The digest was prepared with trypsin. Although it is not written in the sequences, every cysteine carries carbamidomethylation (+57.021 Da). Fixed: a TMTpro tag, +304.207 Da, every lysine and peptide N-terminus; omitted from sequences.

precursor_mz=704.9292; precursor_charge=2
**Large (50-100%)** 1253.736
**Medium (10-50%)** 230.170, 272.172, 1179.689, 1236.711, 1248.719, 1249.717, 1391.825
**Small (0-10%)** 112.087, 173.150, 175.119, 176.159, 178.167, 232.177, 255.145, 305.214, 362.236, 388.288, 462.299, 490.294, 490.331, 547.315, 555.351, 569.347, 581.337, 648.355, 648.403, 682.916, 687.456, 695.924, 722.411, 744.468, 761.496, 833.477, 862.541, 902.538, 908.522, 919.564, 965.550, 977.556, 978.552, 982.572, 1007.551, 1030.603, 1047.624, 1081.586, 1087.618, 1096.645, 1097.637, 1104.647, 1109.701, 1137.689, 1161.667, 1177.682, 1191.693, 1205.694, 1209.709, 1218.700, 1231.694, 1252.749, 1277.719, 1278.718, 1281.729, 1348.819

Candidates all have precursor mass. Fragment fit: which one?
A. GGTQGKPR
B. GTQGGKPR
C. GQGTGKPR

Candidate C, GQGTGKPR.

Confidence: 0.99
Fragment assignments: 175.119 y(1); 272.172 y(2); 761.496 y(4); 862.541 y(5); 919.564 y(6); 1047.624 y(7); 362.236 b(1); 490.294 b(2); 547.315 b(3); 1137.689 b(6); 569.347 b(6)^2; 255.145 y(2)-NH3; 744.468 y(4)-NH3; 902.538 y(6)-NH3; 1030.603 y(7)-NH3; 462.299 a(2); 695.924 precursor-H2O^2; 112.087 R-NH3 immonium; 305.214 cleaved tag